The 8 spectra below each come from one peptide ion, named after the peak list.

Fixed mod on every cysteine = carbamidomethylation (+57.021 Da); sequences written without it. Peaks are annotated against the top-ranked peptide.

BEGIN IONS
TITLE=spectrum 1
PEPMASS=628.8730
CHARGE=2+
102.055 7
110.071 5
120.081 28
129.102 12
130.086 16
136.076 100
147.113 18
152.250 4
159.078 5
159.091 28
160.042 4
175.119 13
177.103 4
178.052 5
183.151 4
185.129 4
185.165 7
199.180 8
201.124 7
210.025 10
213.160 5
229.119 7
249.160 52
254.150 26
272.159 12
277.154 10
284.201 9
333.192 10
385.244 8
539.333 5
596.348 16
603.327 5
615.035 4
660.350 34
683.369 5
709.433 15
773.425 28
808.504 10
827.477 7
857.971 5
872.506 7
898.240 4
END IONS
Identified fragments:
* 175.12 = y1
* 603.33 = y5
* 660.35 = y6
* 773.43 = y7
* 872.51 = y8
* 159.08 = b2
* 272.16 = b3
* 385.24 = b4
* 539.33 = y5-CH4SO
* 596.35 = y6-CH4SO
* 709.43 = y7-CH4SO
* 808.50 = y8-CH4SO
* 254.15 = b3-H2O
Likeliest peptide: ASILVLGPM(+15.99)LAR
Estimated probability: 0.99
Next best: nothing close
Mods: oxidation on M9 | Theoretical neutral mass: 1255.7322 Da

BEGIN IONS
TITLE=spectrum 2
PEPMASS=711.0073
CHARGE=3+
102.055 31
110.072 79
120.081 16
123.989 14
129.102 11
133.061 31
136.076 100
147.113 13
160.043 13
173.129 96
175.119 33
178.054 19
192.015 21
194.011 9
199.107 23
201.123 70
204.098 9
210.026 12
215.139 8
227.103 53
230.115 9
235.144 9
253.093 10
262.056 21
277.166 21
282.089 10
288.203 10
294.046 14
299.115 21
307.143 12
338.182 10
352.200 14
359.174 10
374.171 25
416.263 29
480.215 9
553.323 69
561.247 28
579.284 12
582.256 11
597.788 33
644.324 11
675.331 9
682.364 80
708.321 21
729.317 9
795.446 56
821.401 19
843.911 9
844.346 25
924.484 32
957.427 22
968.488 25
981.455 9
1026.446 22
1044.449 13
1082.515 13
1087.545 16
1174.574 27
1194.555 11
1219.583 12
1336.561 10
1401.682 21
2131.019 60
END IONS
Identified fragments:
* 175.12 = y1
* 288.20 = y2
* 416.26 = y3
* 553.32 = y4
* 277.17 = y4²⁺
* 682.36 = y5
* 795.45 = y6
* 924.48 = y7
* 1087.55 = y8
* 1174.57 = y9
* 843.91 = y13²⁺
* 201.12 = b2
* 582.26 = b5
* 729.32 = b6
* 844.35 = b7
* 957.43 = b8
* 1044.45 = b9
* 1336.56 = b11
* 579.28 = y9-NH3²⁺
* 1026.45 = b9-H2O
* 173.13 = a2
* 2131.02 = parent
* 253.09 = int(DH)
* 102.06 = imm(E)
* 110.07 = imm(H)
* 120.08 = imm(F)
* 136.08 = imm(Y)
Likeliest peptide: SLEDHFDISYELEHQIR
Estimated probability: 0.99
Next best: nothing close
Mods: none | Theoretical neutral mass: 2130.0018 Da

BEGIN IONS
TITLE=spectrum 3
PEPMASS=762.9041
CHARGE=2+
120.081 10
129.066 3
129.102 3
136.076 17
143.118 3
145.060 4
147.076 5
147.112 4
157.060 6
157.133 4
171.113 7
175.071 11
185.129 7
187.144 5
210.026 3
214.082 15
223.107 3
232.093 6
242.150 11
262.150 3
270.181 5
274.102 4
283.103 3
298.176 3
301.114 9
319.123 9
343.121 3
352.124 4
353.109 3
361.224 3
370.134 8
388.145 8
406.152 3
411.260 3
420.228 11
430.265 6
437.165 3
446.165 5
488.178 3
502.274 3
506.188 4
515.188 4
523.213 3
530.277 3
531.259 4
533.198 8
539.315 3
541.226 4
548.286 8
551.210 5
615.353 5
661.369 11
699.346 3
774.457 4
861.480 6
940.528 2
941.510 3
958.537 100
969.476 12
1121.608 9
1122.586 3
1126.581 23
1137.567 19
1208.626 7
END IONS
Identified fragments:
* 502.27 = y5
* 615.35 = y6
* 1126.58 = y11
* 171.11 = b2
* 270.18 = b3
* 143.12 = a2
Likeliest peptide: GLVEPGEDILAAANR
Estimated probability: 0.90
Next best: nothing close
Mods: none | Theoretical neutral mass: 1523.7944 Da

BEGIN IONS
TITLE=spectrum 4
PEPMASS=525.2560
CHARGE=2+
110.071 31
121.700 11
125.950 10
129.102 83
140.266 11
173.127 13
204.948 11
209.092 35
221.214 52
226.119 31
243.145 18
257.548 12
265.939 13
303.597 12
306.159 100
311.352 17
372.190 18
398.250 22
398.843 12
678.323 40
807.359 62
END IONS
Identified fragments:
* 306.16 = y2
* 678.32 = y6
* 807.36 = y7
* 243.15 = b2
* 372.19 = b3
* 226.12 = b2-NH3
Likeliest peptide: NKEVSADMR
Estimated probability: 0.90
Next best: nothing close
Mods: none | Theoretical neutral mass: 1048.4971 Da

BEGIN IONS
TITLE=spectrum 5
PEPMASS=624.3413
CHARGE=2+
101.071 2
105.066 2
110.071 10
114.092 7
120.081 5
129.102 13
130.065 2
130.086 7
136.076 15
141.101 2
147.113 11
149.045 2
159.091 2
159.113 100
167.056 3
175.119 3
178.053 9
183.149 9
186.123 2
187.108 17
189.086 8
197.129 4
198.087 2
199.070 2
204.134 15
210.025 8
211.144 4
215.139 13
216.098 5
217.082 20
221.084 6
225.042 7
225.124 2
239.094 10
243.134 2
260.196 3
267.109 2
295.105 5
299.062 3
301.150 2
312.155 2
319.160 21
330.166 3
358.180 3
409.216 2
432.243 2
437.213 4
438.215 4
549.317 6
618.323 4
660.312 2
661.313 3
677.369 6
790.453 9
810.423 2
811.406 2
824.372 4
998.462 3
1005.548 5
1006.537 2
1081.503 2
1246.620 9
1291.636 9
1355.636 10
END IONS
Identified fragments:
* 175.12 = y1
* 549.32 = y4
* 677.37 = y5
* 790.45 = y6
* 1005.55 = y8
* 243.13 = b2
* 330.17 = b3
* 225.12 = b2-H2O
* 312.16 = b3-H2O
* 215.14 = a2
* 101.07 = imm(Q)
* 120.08 = imm(F)
Likeliest peptide: ELSQLQFNIR
Estimated probability: 0.90
Next best: nothing close
Mods: none | Theoretical neutral mass: 1246.6670 Da

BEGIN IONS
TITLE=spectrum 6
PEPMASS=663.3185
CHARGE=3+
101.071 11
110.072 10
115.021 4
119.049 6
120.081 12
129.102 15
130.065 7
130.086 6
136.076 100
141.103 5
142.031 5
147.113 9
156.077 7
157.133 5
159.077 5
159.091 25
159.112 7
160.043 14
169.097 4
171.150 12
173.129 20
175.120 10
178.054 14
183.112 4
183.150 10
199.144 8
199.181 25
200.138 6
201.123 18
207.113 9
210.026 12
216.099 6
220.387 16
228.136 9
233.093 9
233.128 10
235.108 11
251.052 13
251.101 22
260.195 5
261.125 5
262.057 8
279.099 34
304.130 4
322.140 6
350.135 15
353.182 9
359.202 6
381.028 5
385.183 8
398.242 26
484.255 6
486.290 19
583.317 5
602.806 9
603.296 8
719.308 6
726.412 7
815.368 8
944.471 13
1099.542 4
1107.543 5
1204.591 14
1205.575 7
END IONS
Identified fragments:
* 147.11 = y1
* 260.20 = y2
* 486.29 = y4
* 944.47 = y8
* 1107.54 = y9
* 1204.59 = y10
* 602.81 = y10²⁺
* 279.10 = b2
* 350.14 = b3
* 129.10 = y1-H2O
* 130.09 = y1-NH3
* 251.10 = a2
* 322.14 = a3
* 719.31 = int(PYSYAH)
* 110.07 = imm(H)
* 136.08 = imm(Y)
Likeliest peptide: YDAYSIAPYSYAHPELK
Estimated probability: 0.99
Next best: nothing close
Mods: none | Theoretical neutral mass: 1986.9363 Da

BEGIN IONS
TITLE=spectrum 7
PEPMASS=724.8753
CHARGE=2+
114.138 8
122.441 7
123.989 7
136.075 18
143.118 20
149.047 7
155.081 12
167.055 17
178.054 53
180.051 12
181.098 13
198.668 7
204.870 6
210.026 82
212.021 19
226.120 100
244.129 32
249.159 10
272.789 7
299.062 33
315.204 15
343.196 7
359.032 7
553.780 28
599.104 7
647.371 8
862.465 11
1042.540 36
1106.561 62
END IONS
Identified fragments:
* 647.37 = y7
* 862.47 = y9
* 1106.56 = y11
* 553.78 = y11²⁺
* 244.13 = b3
* 343.20 = b4
* 155.08 = b2-H2O
* 226.12 = b3-H2O
* 315.20 = a4
Likeliest peptide: ATAVPM(+15.99)SQAAGSTLK
Estimated probability: 0.90
Next best: nothing close
Mods: oxidation on M6 | Theoretical neutral mass: 1447.7341 Da

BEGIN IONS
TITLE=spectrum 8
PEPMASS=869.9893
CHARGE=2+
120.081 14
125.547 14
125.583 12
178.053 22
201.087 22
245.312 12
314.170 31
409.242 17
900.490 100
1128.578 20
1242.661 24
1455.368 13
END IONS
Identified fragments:
* 900.49 = y9
* 1128.58 = y11
* 201.09 = b2
* 314.17 = b3
* 409.24 = b4-H2O
Likeliest peptide: EALLALDLPVAVASNSR
Estimated probability: 0.90
Next best: nothing close
Mods: none | Theoretical neutral mass: 1737.9625 Da

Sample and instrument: The proteins underwent trypsin digestion. Data acquired on Orbitrap Fusion. Fragments with a clear isotope pattern were recalculated as singly charged ions.